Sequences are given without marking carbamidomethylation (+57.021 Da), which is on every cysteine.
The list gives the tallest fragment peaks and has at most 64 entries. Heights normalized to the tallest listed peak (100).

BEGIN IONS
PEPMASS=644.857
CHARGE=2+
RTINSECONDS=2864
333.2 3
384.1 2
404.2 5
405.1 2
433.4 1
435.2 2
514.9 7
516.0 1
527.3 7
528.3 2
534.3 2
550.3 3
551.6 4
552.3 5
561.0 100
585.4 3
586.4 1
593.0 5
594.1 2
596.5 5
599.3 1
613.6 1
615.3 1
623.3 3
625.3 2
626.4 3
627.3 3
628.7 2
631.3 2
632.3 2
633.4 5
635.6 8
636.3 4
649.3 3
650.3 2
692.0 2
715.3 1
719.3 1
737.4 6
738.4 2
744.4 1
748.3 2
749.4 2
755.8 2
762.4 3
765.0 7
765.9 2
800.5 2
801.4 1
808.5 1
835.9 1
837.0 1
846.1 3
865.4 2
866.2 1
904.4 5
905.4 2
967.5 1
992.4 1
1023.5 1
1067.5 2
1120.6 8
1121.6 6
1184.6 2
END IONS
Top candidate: PAPGGTAPLPPWK, probability 99%
Theoretical neutral mass: 1287.6976 Da
Share of listed intensity explained: 56%
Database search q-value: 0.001
Source protein: Zyxin (Zyx, Q62523)
Protein positions: 190-202
Neutral mass: 1287.699 Da
Order taken from the database: P1-A2, P3-A7, W12-K13
Peak annotations: y2 at 333.2; y4 at 527.3; y4 M+1 at 528.3; b7-H2O at 534.3; b7 at 552.3; y11²⁺ at 561.0; y5-NH3 at 623.3; parent-H2O²⁺ at 635.6; b8 at 649.3; y6 at 737.4; y6 M+1 at 738.4; b9 at 762.4; y11 at 1120.6; y11 M+1 at 1121.6

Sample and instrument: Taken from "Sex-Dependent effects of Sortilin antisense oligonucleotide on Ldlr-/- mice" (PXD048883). The specimen is from Mus musculus. The study tests whether silencing sortilin with an antisense oligonucleotide reduces atherosclerosis and vascular calcification, and whether the effect depends on sex. Male and female Ldlr-deficient mice on a high-fat diet received a control antisense oligonucleotide or the sortilin one for 15 weeks (n=5 per group). Aortic arches were analysed by label-free proteomics. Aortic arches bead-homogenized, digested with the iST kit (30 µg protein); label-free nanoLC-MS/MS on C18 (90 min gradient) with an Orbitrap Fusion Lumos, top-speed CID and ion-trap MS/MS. Conditions of this sample: material: aortic arch; genotype: Ldlr knockout; medium: high-fat diet; time: 15 weeks of treatment; treatment: control antisense oligonucleotide (ASO-CT). The proteins had been digested by trypsin. Note that the data were acquired on Orbitrap Fusion Lumos with CID fragmentation. Fragment tolerance: 0.5 m/z.